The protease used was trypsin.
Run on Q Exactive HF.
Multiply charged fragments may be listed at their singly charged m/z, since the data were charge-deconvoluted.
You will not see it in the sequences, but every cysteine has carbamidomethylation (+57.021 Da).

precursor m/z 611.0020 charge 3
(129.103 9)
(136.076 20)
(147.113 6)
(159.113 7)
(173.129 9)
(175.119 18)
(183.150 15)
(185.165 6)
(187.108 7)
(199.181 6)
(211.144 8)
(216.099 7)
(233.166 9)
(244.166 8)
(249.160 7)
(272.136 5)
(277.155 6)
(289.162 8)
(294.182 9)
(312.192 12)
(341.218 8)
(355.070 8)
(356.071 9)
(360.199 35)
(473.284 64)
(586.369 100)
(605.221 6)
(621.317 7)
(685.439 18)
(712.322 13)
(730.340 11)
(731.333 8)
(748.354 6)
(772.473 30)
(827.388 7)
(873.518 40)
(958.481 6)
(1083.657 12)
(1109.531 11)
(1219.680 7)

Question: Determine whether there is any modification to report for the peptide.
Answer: Nope.

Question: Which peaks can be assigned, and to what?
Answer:
175.119  y1 +R
289.162  y2 +N
360.199  y3 +A
473.284  y4 +I
586.369  y5 +L
685.439  y6 +V
772.473  y7 +S
873.518  y8 +T
1083.657  y10 +PI
748.354  b8
958.481  b10 +PI
272.136  y2-NH3
730.340  b8-H2O
731.333  b8-NH3
827.388  b9-H2O
159.113  int SV-CO
183.150  int PI-CO
187.108  int SV
211.144  int PI
216.099  int TN
294.182  int TPI-H2O
312.192  int TPI

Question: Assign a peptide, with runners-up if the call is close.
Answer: GSTNTSVTPITSVLIANR
Match probability: 99%

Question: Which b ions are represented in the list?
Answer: b8 and b10.